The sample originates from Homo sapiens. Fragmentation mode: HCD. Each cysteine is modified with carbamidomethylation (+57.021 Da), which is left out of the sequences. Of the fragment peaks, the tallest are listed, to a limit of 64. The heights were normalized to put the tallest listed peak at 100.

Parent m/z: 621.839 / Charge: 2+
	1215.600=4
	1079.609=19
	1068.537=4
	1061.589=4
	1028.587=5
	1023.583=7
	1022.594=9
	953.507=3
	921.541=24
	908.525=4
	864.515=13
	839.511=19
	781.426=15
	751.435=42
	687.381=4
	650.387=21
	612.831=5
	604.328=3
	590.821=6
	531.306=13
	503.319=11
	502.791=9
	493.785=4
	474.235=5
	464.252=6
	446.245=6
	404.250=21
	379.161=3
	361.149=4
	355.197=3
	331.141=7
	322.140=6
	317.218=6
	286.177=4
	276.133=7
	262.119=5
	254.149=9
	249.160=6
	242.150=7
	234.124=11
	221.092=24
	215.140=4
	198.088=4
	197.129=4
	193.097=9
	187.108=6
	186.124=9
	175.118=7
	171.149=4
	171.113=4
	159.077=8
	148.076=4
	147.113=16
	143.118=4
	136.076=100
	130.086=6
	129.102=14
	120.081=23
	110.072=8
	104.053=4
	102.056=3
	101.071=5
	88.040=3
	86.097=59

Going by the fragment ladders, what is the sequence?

Neutral precursor mass: 1241.663 Da, from m/z 621.839 at charge 2+.

y ladder as read from the C-terminus, with water plus a proton (19.018) as the base:
y1 147.113: +128.095 = K
y3 317.218: +170.105 = perhaps A + V, or G + L/I (order unknown)
y4 404.250: +87.032 = S
y5 503.319: +99.069 = V
y6 650.387: +147.068 = F
y7 751.435: +101.048 = T
y8 864.515: +113.080 = L/I
y9 921.541: +57.026 = G
y10 1022.594: +101.053 = T
y11 1079.609: +57.015 = G
Step from the final y ion to the whole peptide (MH+): 163.06 = Y

b series (read from the N-terminus; start 1.007, a proton):
b2 221.092: +220.085 = perhaps G + Y (order unknown)
b3 322.140: +101.048 = T
b4 379.161: +57.021 = G

Sequence with mass gaps: YGTGLTFVS(170.105 Da)K. Mass does not tell L from I, so L stands for either.

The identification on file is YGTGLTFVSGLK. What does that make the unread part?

GL weighs 170.106, for the gap of 170.105.
The peptide's calculated mass is 1241.666 Da.

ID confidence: secure, 99%
Annotation:
ion	m/z
immonium L/I	86.097
immonium F	120.081
y1-H2O	129.102
y1-NH3	130.086
immonium Y	136.076
GL-CO internal	143.118
y1	147.113
GT internal	159.077
GL internal	171.113
VS internal	187.108
a2	193.097
LT-H2O internal	197.129
LT internal	215.140
b2	221.092
y3	317.218
b3	322.140
b4-H2O	361.149
b4	379.161
y4	404.250
b5-H2O	474.235
y10-H2O²⁺	502.791
y5	503.319
y11-H2O²⁺	531.306
precursor-H2O²⁺	612.831
y6	650.387
y7	751.435
y8	864.515
y9	921.541
y10	1022.594
y11	1079.609